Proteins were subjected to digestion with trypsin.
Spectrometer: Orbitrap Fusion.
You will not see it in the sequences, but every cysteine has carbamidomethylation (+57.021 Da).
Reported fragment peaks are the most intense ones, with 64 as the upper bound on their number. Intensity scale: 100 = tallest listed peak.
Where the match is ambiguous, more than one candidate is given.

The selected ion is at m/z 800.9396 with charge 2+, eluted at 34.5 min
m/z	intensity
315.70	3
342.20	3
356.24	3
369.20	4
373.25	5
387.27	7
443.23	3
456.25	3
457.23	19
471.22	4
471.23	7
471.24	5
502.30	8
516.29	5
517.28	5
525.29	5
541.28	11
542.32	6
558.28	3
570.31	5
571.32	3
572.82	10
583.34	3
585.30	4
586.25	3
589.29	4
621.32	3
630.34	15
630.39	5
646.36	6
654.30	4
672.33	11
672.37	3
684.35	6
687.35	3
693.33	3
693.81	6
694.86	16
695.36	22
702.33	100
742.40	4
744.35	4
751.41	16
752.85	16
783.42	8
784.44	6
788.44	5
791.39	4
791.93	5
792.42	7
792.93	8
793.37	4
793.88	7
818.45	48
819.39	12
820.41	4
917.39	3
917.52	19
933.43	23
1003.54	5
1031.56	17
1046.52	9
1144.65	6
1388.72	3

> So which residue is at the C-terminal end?
R, arginine.

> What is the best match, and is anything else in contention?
{"VLEDLNVGMKDVIR": "confident"}

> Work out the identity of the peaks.
387.27  y3
502.30  y4
630.39  y5
818.45  y7
917.52  y8
1031.56  y9
516.29  y9^2
1144.65  y10
572.82  y10^2
630.34  y11^2
1388.72  y12
694.86  y12^2
751.41  y13^2
342.20  b3
457.23  b4
570.31  b5
684.35  b6
783.42  b7
742.40  y13-18^2
541.28  b10-18^2
542.32  a5
791.93  precursor-18^2
792.42  precursor-17^2
695.36  y12^2+i
792.93  precursor-17^2+i

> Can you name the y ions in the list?
y3, y4, y5, y7, y8, y9, y10, y11, y12 and y13.